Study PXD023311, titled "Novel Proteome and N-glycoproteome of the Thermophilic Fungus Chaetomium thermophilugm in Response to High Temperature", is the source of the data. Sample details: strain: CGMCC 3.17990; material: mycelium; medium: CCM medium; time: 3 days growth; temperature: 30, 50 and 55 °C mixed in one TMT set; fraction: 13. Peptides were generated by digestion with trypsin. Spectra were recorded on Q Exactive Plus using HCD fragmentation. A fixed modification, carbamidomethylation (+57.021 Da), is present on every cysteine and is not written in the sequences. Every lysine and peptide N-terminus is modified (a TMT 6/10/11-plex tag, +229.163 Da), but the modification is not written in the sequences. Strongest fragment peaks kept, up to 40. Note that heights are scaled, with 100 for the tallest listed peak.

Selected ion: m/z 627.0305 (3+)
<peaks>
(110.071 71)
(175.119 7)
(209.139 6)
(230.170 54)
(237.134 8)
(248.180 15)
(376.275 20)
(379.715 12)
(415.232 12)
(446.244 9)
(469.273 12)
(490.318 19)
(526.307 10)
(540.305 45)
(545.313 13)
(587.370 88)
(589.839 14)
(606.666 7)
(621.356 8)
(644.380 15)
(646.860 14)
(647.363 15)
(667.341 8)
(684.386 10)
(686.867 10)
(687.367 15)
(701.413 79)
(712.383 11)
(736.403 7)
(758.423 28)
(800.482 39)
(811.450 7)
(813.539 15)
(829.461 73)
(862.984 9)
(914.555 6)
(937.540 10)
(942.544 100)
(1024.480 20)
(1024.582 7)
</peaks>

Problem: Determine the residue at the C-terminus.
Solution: Lysine, symbol K.

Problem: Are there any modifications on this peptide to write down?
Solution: No reportable modification.

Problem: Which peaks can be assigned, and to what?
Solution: 376.28 y1 +K, 490.32 y2 +N, 587.37 y3 +P, 701.41 y4 +N, 800.48 y5 +V, 937.54 y6 +H, 469.27 y6^2, 446.24 b2 +TD, 545.31 b3 +V, 644.38 b4 +V, 758.42 b5 +N, 829.46 b6 +A, 942.54 b7 +L, 540.31 b8^2 +H, 589.84 b9^2 +V, 646.86 b10^2 +N, 684.39 y4-NH3, 811.45 b6-H2O, 686.87 b11-NH3^2, 914.56 a7, 621.36 p-NH3^3, 209.14 internal HV-CO, 237.13 internal HV, 110.07 immonium H, 230.17 whole tag, 647.36 b10^2 13C, 687.37 b11-NH3^2 13C

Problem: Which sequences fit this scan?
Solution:
* TDVVNALHVNPNK (confidence 99%)

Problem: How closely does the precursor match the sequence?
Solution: Theoretical m/z 627.0316; mass error -1.7 ppm.